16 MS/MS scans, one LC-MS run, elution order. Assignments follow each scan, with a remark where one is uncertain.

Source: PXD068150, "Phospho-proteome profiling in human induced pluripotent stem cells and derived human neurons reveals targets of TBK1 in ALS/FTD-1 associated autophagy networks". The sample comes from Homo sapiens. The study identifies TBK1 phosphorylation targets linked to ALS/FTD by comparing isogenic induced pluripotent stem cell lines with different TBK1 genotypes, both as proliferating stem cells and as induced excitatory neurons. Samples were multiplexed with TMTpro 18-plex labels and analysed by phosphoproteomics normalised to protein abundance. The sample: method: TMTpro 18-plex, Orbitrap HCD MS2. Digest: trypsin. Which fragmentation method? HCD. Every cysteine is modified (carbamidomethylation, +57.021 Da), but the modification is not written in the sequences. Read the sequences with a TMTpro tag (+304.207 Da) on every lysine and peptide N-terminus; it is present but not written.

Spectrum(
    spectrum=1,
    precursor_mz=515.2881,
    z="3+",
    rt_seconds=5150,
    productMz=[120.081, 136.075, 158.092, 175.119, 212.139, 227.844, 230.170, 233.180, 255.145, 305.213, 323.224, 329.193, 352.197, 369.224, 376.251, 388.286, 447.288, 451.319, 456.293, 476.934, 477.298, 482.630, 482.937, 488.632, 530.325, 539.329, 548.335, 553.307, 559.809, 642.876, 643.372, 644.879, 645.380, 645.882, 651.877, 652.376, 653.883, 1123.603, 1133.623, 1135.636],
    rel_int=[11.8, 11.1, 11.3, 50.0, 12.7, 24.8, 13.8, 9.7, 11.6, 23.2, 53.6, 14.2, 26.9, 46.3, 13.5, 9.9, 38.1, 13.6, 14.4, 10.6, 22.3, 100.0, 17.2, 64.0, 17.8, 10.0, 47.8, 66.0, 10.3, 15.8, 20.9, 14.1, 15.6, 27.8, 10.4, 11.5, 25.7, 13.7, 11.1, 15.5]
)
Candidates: {"SKS[Phospho]PSPPR": "85%", "something else": "15%"}
Modifications: phosphorylation on S3 | Calculated monoisotopic mass: 1542.8416 Da | Precursor mass error: +0.5 ppm | Cleavages seen: 3 of 7 | Measured neutral mass: 1542.842 Da
Labelled peaks: 175.119 = y1, 369.224 = y3, 553.307 = y5, 158.092 = y1-NH3, 255.145 = y2-NH3, 352.197 = y3-NH3, 447.288 = b3-H3PO4^2, 539.329 = b5-H3PO4^2, 482.630 = precursor-H3PO4^3, 305.213 = whole tag

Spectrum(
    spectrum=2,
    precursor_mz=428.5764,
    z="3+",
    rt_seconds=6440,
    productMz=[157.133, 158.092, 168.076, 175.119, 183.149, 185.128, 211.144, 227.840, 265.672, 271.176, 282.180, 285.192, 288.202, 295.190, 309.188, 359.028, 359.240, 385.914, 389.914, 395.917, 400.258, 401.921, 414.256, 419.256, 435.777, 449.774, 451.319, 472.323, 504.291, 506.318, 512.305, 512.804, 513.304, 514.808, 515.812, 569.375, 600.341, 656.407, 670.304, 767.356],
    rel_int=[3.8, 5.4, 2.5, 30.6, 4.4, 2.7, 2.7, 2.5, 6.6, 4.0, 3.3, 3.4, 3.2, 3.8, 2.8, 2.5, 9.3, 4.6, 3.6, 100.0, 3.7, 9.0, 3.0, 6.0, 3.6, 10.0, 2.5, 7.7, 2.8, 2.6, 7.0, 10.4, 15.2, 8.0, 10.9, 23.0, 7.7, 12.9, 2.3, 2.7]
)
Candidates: {"S[Phospho]RSPLAIR": "95%"}
Modifications: phosphorylation on S1 | Calculated monoisotopic mass: 1282.7083 Da | Precursor mass error: -0.7 ppm | Cleavages seen: 6 of 7 | Measured neutral mass: 1282.707 Da
Labelled peaks: 175.119 = y1, 288.202 = y2, 359.240 = y3, 472.323 = y4, 569.375 = y5, 285.192 = y5^2, 656.407 = y6, 158.092 = y1-NH3, 271.176 = y2-NH3, 265.672 = b2-H3PO4^2, 309.188 = b3-H3PO4^2, 414.256 = b5-H3PO4^2, 449.774 = b6-H3PO4^2, 506.318 = b7-H3PO4^2, 395.917 = precursor-H3PO4^3, 157.133 = LA-CO internal, 183.149 = PL-CO internal, 185.128 = LA internal, 211.144 = PL internal, 282.180 = PLA internal

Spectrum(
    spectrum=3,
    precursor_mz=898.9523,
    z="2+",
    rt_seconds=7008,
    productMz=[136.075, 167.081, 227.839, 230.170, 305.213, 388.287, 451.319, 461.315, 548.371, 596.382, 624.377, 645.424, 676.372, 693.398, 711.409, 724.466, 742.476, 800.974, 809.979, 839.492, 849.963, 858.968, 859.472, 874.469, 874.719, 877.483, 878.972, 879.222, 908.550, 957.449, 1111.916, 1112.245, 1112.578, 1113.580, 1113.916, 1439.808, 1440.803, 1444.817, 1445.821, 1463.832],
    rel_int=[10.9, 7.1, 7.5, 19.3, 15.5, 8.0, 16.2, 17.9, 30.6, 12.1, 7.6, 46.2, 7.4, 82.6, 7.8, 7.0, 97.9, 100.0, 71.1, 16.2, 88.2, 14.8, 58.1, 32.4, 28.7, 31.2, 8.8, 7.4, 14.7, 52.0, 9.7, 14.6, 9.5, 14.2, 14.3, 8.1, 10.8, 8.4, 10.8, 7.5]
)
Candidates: {"RYS[Phospho]PS[Phospho]PPPK": "99%"}
Modifications: phosphorylation on S3 and phosphorylation on S5 | Calculated monoisotopic mass: 1795.8920 Da | Precursor mass error: -1.1 ppm | Cleavages seen: 6 of 8 | Measured neutral mass: 1795.890 Da
Labelled peaks: 451.319 = y1, 548.371 = y2, 645.424 = y3, 742.476 = y4, 461.315 = b1, 624.377 = b2, 724.466 = y4-H2O, 908.550 = y6-H3PO4, 693.398 = b3-H3PO4, 957.449 = b5-H3PO4, 596.382 = a2, 849.963 = precursor-H3PO4^2, 136.075 = immonium Y, 305.213 = whole tag

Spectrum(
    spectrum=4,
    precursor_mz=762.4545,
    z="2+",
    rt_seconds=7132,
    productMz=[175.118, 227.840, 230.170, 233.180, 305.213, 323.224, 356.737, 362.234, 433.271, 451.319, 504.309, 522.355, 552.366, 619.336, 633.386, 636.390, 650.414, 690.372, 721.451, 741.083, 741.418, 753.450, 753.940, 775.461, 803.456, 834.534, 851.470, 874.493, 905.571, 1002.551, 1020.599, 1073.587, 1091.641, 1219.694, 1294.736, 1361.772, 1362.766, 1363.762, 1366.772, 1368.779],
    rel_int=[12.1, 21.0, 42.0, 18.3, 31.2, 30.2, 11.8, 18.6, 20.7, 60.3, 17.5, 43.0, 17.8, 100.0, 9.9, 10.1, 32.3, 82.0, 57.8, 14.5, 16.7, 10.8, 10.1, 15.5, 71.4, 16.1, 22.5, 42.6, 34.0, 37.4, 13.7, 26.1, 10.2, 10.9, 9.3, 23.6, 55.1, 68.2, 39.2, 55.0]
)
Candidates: {"GAADAIAQAK": "99%"}
Modifications: only the fixed ones | Calculated monoisotopic mass: 1522.8964 Da | Precursor mass error: -1.3 ppm | Cleavages seen: 9 of 9 | Measured neutral mass: 1522.894 Da
Labelled peaks: 451.319 = y1, 522.355 = y2, 650.414 = y3, 721.451 = y4, 834.534 = y5, 905.571 = y6, 1020.599 = y7, 1091.641 = y8, 362.234 = b1, 433.271 = b2, 504.309 = b3, 619.336 = b4, 690.372 = b5, 803.456 = b6, 874.493 = b7, 1002.551 = b8, 1073.587 = b9, 633.386 = y3-NH3, 775.461 = a6, 753.450 = precursor-H2O^2, 753.940 = precursor-NH3^2, 305.213 = whole tag

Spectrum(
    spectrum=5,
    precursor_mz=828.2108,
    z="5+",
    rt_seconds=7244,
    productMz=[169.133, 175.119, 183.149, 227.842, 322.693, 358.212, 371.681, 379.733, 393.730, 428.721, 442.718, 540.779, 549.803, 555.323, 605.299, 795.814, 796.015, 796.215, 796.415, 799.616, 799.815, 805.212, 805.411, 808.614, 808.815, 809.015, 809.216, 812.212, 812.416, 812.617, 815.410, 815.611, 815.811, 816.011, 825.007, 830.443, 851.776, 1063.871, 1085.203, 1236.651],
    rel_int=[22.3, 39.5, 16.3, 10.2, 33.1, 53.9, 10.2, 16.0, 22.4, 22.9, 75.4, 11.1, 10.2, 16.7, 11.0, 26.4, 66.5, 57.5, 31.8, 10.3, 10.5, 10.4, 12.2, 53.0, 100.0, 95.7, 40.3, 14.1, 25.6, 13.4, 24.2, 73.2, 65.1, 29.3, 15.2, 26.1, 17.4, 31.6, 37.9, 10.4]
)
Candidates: {"RNS[Phospho]AAPVENCTPLSSVSRPLQM[Oxidation]NETTANRPSPVR": "90%"}
Modifications: phosphorylation on S3 and oxidation on M22 | Calculated monoisotopic mass: 4136.0217 Da | Precursor mass error: -1.0 ppm | Cleavages seen: 8 of 33 | Measured neutral mass: 4136.018 Da
Labelled peaks: 175.119 = y1, 555.323 = y5, 549.803 = y10^2, 851.776 = y23^3, 1085.203 = y29^3, 371.681 = b3^2, 442.718 = b5^2, 540.779 = b7^2, 605.299 = b8^2, 322.693 = b3-H3PO4^2, 358.212 = b4-H3PO4^2, 393.730 = b5-H3PO4^2, 808.614 = precursor-H3PO4^5, 815.410 = precursor-CH4SO^5, 808.815 = precursor-H3PO4^5 M+1, 809.015 = precursor-H3PO4^5 M+2, 809.216 = precursor-H3PO4^5 M+3, 815.611 = precursor-CH4SO^5 M+1, 815.811 = precursor-CH4SO^5 M+2, 816.011 = precursor-CH4SO^5 M+3

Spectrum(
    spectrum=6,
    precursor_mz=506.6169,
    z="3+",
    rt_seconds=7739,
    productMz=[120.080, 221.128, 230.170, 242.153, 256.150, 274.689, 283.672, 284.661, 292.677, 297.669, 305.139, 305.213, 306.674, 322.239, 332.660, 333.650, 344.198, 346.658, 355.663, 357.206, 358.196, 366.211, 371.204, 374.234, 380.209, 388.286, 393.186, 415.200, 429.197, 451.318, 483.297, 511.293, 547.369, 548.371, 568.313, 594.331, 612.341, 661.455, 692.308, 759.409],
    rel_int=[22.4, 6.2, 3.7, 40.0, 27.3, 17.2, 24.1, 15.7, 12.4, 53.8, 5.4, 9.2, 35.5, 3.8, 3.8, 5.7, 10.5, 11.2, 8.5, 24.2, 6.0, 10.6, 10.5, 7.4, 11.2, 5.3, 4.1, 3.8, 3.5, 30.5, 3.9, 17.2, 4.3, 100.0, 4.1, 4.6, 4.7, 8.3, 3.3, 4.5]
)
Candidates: {"S[Phospho]HTFLPK": "99%"}
Modifications: phosphorylation on S1 | Calculated monoisotopic mass: 1516.8300 Da | Precursor mass error: -0.8 ppm | Cleavages seen: 5 of 6 | Measured neutral mass: 1516.829 Da
Labelled peaks: 451.318 = y1, 548.371 = y2, 274.689 = y2^2, 661.455 = y3, 305.139 = b2^2, 355.663 = b3^2, 429.197 = b4^2, 511.293 = b2-H3PO4, 256.150 = b2-H3PO4^2, 612.341 = b3-H3PO4, 692.308 = b3-H2O, 306.674 = b3-H3PO4^2, 346.658 = b3-H2O^2, 759.409 = b4-H3PO4, 380.209 = b4-H3PO4^2, 120.080 = immonium F, 305.213 = whole tag

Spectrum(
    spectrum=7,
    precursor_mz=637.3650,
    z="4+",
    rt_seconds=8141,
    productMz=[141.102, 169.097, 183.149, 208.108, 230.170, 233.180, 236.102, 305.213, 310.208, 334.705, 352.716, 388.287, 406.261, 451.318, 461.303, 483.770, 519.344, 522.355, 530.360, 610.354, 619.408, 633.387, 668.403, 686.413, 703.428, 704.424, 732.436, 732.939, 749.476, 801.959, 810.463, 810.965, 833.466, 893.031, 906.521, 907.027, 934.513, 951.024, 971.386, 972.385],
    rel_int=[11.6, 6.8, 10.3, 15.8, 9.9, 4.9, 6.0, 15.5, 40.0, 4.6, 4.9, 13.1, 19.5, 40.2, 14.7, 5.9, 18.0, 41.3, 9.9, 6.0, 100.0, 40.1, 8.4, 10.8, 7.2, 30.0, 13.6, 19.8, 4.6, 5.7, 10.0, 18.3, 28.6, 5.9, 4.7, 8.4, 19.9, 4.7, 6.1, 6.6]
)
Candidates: {"TLNAETPKSS[Phospho]PLPAK": "85%", "TLNAETPKS[Phospho]SPLPAK": "15%"}
Same sequence; the site is what is uncertain.
Modifications: phosphorylation on S10 | Calculated monoisotopic mass: 2545.4338 Da | Precursor mass error: -1.2 ppm | Cleavages seen: 10 of 14 | Measured neutral mass: 2545.431 Da
Labelled peaks (top candidate): 451.318 = y1, 522.355 = y2, 619.408 = y3, 310.208 = y3^2, 406.261 = b1, 519.344 = b2, 633.387 = b3, 704.424 = b4, 833.466 = b5, 934.513 = b6, 732.436 = b8^2, 686.413 = b4-H2O, 810.463 = b10-H3PO4^2, 906.521 = a6, 141.102 = PA-CO internal, 169.097 = PA internal, 530.360 = PK internal, 305.213 = whole tag, 732.939 = b8^2 M+1, 810.965 = b10-H3PO4^2 M+1

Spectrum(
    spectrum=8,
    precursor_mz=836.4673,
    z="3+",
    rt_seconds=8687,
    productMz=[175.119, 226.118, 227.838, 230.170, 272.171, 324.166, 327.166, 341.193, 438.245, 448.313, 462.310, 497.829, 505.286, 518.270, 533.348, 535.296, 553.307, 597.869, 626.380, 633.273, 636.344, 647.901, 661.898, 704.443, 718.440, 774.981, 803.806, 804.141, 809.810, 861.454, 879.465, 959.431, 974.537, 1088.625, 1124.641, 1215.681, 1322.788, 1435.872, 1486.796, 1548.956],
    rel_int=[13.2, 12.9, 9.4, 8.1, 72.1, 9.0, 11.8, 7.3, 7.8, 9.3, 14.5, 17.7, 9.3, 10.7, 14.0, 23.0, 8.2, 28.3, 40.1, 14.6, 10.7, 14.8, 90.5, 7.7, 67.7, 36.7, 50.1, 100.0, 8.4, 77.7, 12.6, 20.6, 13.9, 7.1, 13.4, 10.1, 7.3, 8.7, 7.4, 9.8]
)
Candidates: {"KSVAAEGALLPQTPPS[Phospho]PR": "99%"}
Modifications: phosphorylation on S16 | Calculated monoisotopic mass: 2506.3806 Da | Precursor mass error: -0.2 ppm | Cleavages seen: 11 of 17 | Measured neutral mass: 2506.380 Da
Labelled peaks: 175.119 = y1, 272.171 = y2, 633.273 = y5, 959.431 = y8, 462.310 = b3^2, 497.829 = b4^2, 533.348 = b5^2, 597.869 = b6^2, 626.380 = b7^2, 1322.788 = b8, 661.898 = b8^2, 1435.872 = b9, 718.440 = b9^2, 1548.956 = b10, 774.981 = b10^2, 341.193 = y3-H3PO4, 438.245 = y4-H3PO4, 535.296 = y5-H3PO4, 636.344 = y6-H3PO4, 861.454 = y8-H3PO4, 974.537 = y9-H3PO4, 1215.681 = y12-H3PO4, 1486.796 = y15-H3PO4, 803.806 = precursor-H3PO4^3, 226.118 = PQ internal, 327.166 = PQT internal, 804.141 = precursor-H3PO4^3 M+1

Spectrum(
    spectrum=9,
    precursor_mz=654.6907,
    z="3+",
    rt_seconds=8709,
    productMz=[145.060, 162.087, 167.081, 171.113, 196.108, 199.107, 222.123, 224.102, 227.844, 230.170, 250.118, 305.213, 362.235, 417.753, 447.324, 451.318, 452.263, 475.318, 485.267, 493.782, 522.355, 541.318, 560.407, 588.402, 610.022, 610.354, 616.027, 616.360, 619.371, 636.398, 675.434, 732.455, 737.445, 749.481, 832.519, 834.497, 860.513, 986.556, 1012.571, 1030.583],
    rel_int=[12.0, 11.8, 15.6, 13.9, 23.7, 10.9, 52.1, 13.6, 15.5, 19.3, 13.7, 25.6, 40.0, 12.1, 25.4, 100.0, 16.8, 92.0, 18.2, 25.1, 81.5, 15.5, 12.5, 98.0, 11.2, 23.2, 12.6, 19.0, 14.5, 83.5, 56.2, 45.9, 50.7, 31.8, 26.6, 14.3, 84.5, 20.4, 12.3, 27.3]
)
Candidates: {"GLLSGQTS[Phospho]PTNAK": "95%"}
Modifications: phosphorylation on S8 | Calculated monoisotopic mass: 1961.0480 Da | Precursor mass error: +1.2 ppm | Cleavages seen: 11 of 12 | Measured neutral mass: 1961.050 Da
Labelled peaks: 451.318 = y1, 522.355 = y2, 636.398 = y3, 737.445 = y4, 834.497 = y5, 417.753 = y5^2, 362.235 = b1, 475.318 = b2, 588.402 = b3, 675.434 = b4, 732.455 = b5, 860.513 = b6, 619.371 = y3-NH3, 452.263 = y6-H3PO4^2, 1030.583 = b8-H3PO4, 447.324 = a2, 560.407 = a3, 832.519 = a6, 145.060 = SG internal, 171.113 = PT-CO internal, 199.107 = PT internal, 305.213 = whole tag

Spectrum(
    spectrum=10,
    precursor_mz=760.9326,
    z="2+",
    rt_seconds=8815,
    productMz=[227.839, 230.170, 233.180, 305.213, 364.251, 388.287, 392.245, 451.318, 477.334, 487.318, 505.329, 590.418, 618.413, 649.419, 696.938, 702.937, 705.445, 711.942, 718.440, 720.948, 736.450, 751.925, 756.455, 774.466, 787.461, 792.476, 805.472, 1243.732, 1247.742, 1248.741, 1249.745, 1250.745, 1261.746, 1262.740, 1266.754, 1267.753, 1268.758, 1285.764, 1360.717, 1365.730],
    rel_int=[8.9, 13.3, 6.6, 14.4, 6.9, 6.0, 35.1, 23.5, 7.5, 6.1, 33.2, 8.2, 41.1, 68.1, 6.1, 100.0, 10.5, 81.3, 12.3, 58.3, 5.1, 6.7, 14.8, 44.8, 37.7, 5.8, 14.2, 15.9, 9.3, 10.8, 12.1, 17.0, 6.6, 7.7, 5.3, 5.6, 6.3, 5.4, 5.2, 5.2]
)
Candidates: {"SLLSS[Phospho]PTK": "90%", "SLLS[Phospho]SPTK": "5%"}
Same sequence; the site is what is uncertain.
Modifications: phosphorylation on S5 | Calculated monoisotopic mass: 1519.8508 Da | Precursor mass error: -0.1 ppm | Cleavages seen: 6 of 7 | Measured neutral mass: 1519.851 Da
Labelled peaks (top candidate): 451.318 = y1, 649.419 = y3, 392.245 = b1, 505.329 = b2, 618.413 = b3, 705.445 = b4, 718.440 = y4-H3PO4, 805.472 = y5-H3PO4, 487.318 = b2-H2O, 774.466 = b5-H3PO4, 364.251 = a1, 477.334 = a2, 590.418 = a3, 711.942 = precursor-H3PO4^2, 751.925 = precursor-H2O^2, 305.213 = whole tag

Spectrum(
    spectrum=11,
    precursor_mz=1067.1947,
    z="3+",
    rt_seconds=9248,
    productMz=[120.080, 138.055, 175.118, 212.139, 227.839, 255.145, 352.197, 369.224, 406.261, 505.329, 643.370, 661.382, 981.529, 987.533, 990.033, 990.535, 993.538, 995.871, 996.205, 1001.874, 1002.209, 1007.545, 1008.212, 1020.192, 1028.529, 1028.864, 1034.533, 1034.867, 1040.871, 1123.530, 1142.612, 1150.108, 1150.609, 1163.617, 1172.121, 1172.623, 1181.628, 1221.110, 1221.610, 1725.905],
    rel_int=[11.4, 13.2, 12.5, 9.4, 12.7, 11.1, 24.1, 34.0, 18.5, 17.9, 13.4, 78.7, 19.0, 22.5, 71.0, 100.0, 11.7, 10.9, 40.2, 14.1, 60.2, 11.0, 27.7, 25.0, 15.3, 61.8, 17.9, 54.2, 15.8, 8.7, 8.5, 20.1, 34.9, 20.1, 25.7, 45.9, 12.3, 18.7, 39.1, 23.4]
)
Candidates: {"TVSS[Phospho]PPTS[Phospho]PRPGSAATVSASTSNIIPPR": "85%", "something else": "15%"}
Modifications: phosphorylation on S4 and phosphorylation on S8 | Calculated monoisotopic mass: 3198.5648 Da | Precursor mass error: -0.8 ppm | Cleavages seen: 8 of 27 | Measured neutral mass: 3198.562 Da
Labelled peaks: 175.118 = y1, 369.224 = y3, 1142.612 = y11, 1725.905 = y18, 990.033 = y20^2, 1221.110 = y24^2, 406.261 = b1, 505.329 = b2, 255.145 = y2-NH3, 352.197 = y3-NH3, 981.529 = y20-NH3^2, 1172.121 = y24-H3PO4^2, 661.382 = b4-H3PO4, 1123.530 = b8-H3PO4, 1034.533 = precursor-H3PO4^3, 990.535 = y20^2 M+1, 1034.867 = precursor-H3PO4^3 M+1, 1172.623 = y24-H3PO4^2 M+1, 1221.610 = y24^2 M+1

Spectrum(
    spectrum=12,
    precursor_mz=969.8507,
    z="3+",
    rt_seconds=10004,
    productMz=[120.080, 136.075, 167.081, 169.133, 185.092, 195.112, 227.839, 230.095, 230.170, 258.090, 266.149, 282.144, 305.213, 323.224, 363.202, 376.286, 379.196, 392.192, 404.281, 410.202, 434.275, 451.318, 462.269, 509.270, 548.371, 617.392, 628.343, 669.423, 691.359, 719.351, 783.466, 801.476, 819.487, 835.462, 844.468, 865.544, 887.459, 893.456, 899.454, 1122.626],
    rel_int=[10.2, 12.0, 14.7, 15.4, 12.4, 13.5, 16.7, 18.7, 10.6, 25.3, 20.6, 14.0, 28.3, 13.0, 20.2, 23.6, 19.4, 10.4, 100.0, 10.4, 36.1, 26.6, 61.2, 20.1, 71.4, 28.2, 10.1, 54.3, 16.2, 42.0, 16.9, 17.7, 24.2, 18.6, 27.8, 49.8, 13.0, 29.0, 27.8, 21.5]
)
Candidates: {"VPPAPVPCPPPSPGPSAVPSS[Phospho]PK": "85%", "something else": "15%"}
Modifications: phosphorylation on S21 | Calculated monoisotopic mass: 2906.5262 Da | Precursor mass error: +1.4 ppm | Cleavages seen: 7 of 22 | Measured neutral mass: 2906.530 Da
Labelled peaks: 451.318 = y1, 548.371 = y2, 899.454 = y5, 893.456 = y15^2, 404.281 = b1, 669.423 = b4, 865.544 = b6, 1122.626 = b8, 617.392 = y3-H3PO4, 801.476 = y5-H3PO4, 844.468 = y15-H3PO4^2, 376.286 = a1, 167.081 = PS-H2O internal, 185.092 = PS internal, 195.112 = PP internal, 230.095 = PC-CO internal, 258.090 = PC internal, 266.149 = PPA internal, 282.144 = PPS internal, 363.202 = PPAP internal, 379.196 = PPPS internal, 410.202 = PGPSA internal, 462.269 = PPAPV internal, 509.270 = PGPSAV internal, 305.213 = whole tag

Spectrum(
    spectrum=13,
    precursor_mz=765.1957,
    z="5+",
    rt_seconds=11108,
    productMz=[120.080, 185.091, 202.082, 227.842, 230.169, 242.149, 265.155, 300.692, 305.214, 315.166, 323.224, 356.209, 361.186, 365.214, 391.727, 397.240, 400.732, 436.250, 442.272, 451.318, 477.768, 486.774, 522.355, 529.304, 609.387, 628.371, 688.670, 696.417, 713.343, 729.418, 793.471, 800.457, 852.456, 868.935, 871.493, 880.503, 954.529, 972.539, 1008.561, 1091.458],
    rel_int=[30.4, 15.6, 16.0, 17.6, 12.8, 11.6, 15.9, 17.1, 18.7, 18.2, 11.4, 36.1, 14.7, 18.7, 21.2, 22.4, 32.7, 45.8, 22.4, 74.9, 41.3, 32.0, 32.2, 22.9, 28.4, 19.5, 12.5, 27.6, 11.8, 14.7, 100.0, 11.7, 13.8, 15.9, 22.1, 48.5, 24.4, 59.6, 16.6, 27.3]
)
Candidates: {"HSVTAATPPPS[Phospho]PTSGESGDLLSNLLQSPSSAK": "55%", "HSVTAATPPPSPTSGES[Phospho]GDLLSNLLQSPSSAK": "10%", "HSVTAATPPPSPTS[Phospho]GESGDLLSNLLQSPSSAK": "10%", "HSVTAATPPPSPTSGESGDLLS[Phospho]NLLQSPSSAK": "10%", "something else": "15%"}
Same sequence; the site is what is uncertain.
Measured neutral mass: 3820.942 Da
Labelled peaks (top candidate): 451.318 = y1, 522.355 = y2, 609.387 = y3, 696.417 = y4, 793.471 = y5, 397.240 = y5^2, 880.503 = y6, 1008.561 = y7, 442.272 = b1, 529.304 = b2, 265.155 = b2^2, 628.371 = b3, 729.418 = b4, 365.214 = b4^2, 800.457 = b5, 400.732 = b5^2, 871.493 = b6, 436.250 = b6^2, 972.539 = b7, 486.774 = b7^2, 356.209 = b4-H2O^2, 391.727 = b5-H2O^2, 954.529 = b7-H2O, 477.768 = b7-H2O^2, 185.091 = SP internal, 202.082 = SN internal, 242.149 = LQ internal, 315.166 = LSN internal, 305.214 = whole tag

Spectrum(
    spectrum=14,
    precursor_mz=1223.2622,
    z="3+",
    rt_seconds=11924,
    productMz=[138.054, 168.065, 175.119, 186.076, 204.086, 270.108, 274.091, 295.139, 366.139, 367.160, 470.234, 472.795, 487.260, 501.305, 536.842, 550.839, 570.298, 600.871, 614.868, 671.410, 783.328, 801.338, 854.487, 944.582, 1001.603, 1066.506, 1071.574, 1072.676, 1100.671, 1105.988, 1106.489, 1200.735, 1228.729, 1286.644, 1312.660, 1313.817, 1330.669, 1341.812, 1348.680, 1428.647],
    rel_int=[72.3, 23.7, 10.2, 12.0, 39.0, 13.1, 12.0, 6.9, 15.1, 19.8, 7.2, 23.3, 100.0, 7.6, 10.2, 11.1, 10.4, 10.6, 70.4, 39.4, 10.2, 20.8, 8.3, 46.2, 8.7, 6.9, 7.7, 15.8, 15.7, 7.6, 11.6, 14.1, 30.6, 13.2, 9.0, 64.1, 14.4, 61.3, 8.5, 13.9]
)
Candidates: {"RVVLGDGVQLPPGDYSTT[Phospho]PGGTLFSTT[Phospho]PGGTR": "50%", "RVVLGDGVQLPPGDYS[Phospho]TTPGGTLFSTT[Phospho]PGGTR": "15%", "RVVLGDGVQLPPGDYSTT[Phospho]PGGTLFS[Phospho]TTPGGTR": "5%", "RVVLGDGVQLPPGDYST[Phospho]TPGGTLFSTT[Phospho]PGGTR": "5%", "something else": "25%"}
Same sequence; the site is what is uncertain.
Measured neutral mass: 3666.765 Da
Labelled peaks (top candidate): 175.119 = y1, 487.260 = y5, 1428.647 = y14, 944.582 = b6, 472.795 = b6^2, 1001.603 = b7, 501.305 = b7^2, 1100.671 = b8, 550.839 = b8^2, 1228.729 = b9, 614.868 = b9^2, 1341.812 = b10, 671.410 = b10^2, 854.487 = b14^2, 470.234 = y5-NH3, 570.298 = y6-H3PO4, 1330.669 = y14-H3PO4, 1071.574 = b18-H3PO4^2, 1072.676 = a8, 1200.735 = a9, 1313.817 = a10, 270.108 = PGD internal, 367.160 = PPGD internal

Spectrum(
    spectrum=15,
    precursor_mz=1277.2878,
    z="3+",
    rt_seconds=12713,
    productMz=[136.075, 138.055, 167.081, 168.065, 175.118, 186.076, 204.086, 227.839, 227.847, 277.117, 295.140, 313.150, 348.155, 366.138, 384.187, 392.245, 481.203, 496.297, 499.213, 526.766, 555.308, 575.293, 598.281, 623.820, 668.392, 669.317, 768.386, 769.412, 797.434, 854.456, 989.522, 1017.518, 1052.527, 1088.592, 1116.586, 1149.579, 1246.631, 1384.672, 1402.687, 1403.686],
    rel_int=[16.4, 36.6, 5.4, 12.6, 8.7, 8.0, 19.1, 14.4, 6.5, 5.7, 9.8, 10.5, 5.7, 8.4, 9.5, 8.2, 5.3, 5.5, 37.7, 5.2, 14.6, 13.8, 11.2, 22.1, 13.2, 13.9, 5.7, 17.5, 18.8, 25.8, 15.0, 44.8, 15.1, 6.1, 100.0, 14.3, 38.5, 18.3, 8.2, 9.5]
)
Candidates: {"SYIEGYVPSQADVAVFEAVSS[Phospho]PPPADLCHALR": "80%", "something else": "20%"}
Measured neutral mass: 3828.842 Da
Labelled peaks: 175.118 = y1, 496.297 = y4, 769.412 = y6, 1052.527 = y9, 526.766 = y9^2, 1149.579 = y10, 575.293 = y10^2, 1246.631 = y11, 623.820 = y11^2, 392.245 = b1, 555.308 = b2, 668.392 = b3, 797.434 = b4, 854.456 = b5, 1017.518 = b6, 1116.586 = b7, 1402.687 = y13-H3PO4, 989.522 = a6, 1088.592 = a7, 277.117 = FE internal, 295.140 = PSQ-H2O internal, 313.150 = PSQ internal, 348.155 = FEA internal, 384.187 = PSQA internal, 499.213 = PSQAD internal, 598.281 = PSQADV internal, 136.075 = immonium Y, 1403.686 = y13-H3PO4 M+1

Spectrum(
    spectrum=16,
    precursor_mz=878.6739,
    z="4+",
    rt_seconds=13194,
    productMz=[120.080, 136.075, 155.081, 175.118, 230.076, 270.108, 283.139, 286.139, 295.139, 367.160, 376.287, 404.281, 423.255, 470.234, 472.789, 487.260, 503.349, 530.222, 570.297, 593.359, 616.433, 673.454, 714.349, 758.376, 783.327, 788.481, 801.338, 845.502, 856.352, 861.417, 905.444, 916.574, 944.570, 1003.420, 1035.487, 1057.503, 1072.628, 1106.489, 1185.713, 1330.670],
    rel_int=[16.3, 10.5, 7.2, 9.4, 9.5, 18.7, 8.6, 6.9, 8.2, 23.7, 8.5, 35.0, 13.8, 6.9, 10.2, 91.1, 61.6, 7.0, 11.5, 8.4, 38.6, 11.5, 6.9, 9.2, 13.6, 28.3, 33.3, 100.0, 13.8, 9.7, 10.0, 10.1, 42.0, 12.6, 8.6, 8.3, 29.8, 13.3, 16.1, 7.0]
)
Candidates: {"VVLGDGVQLPPGDYSTT[Phospho]PGGTLFSTT[Phospho]PGGTR": "55%", "VVLGDGVQLPPGDYS[Phospho]TTPGGTLFSTT[Phospho]PGGTR": "20%", "VVLGDGVQLPPGDYST[Phospho]TPGGTLFSTT[Phospho]PGGTR": "10%", "VVLGDGVQLPPGDY[Phospho]STTPGGTLFSTT[Phospho]PGGTR": "5%"}
Same sequence; the site is what is uncertain.
Measured neutral mass: 3510.666 Da
Labelled peaks (top candidate): 175.118 = y1, 487.260 = y5, 856.352 = y8, 1003.420 = y9, 404.281 = b1, 503.349 = b2, 616.433 = b3, 673.454 = b4, 788.481 = b5, 845.502 = b6, 944.570 = b7, 1072.628 = b8, 1185.713 = b9, 470.234 = y5-NH3, 570.297 = y6-H3PO4, 758.376 = y8-H3PO4, 905.444 = y9-H3PO4, 1330.670 = y14-H3PO4, 376.287 = a1, 916.574 = a7, 155.081 = PG internal, 230.076 = GDG internal, 270.108 = PGD internal, 286.139 = LGD internal, 367.160 = PPGD internal, 530.222 = PPGDY internal, 120.080 = immonium F, 136.075 = immonium Y